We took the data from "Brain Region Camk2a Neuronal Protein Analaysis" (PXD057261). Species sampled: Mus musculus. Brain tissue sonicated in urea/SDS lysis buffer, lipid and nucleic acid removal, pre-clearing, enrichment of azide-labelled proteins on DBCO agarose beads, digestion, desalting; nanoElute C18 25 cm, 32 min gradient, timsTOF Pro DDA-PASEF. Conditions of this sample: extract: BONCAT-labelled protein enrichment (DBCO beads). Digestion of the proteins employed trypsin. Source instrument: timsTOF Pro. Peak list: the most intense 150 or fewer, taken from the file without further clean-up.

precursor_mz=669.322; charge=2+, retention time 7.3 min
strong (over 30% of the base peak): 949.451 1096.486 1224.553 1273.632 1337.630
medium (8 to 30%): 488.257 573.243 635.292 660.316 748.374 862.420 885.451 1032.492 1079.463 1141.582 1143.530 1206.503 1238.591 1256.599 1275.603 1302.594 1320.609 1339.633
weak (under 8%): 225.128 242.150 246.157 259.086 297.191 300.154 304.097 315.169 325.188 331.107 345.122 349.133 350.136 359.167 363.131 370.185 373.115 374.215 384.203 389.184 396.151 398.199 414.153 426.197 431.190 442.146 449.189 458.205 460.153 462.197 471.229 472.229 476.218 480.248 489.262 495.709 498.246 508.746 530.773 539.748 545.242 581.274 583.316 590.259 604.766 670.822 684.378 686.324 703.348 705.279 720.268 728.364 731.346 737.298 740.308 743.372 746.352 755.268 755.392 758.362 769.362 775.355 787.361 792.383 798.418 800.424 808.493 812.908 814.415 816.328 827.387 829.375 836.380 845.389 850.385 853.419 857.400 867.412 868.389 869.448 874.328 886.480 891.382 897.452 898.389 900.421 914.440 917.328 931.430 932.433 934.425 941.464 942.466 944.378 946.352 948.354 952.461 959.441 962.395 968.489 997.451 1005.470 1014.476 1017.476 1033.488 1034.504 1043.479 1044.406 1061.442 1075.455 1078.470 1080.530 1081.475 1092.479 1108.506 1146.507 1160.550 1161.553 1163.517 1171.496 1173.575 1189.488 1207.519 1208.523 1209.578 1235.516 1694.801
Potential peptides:
  IQM(ox)SNLM(ox)NQAR: 99%
Mods: oxidation on M3 and oxidation on M7; Backbone bonds with an ion: 10 of 10; Source protein: V-type proton ATPase subunit E 1 (Atp6v1e1, P50518); Location: 70-80; Protein's organism: Mus musculus; Neutral mass: 1336.629 Da; Order not shown by the fragments: none
Peak labels:
mz,ion
246.157,y2
374.215,y3
488.257,y4
635.292,y5
748.374,y6
862.420,y7
949.451,y8
1096.486,y9
1224.553,y10
242.150,b2
389.184,b3
476.218,b4
590.259,b5
703.348,b6
850.385,b7
1092.479,b9
1163.517,b10
471.229,y4-NH3
684.378,y6-CH4SO
731.346,y6-NH3
798.418,y7-CH4SO
845.389,y7-NH3
885.451,y8-CH4SO
1032.492,y9-CH4SO
1078.470,y9-H2O
1079.463,y9-NH3
539.748,y9-H2O++
1160.550,y10-CH4SO
325.188,b3-CH4SO
458.205,b4-H2O
686.324,b6-NH3
900.421,b8-CH4SO
1075.455,b9-NH3
660.316,precursor-H2O++
1337.630,precursor
315.169,int(SNL)
345.122,int(QM(ox)S-H2O)
363.131,int(QM(ox)S)
489.262,y4 13C
1033.488,y9-CH4SO 13C
1161.553,y10-CH4SO 13C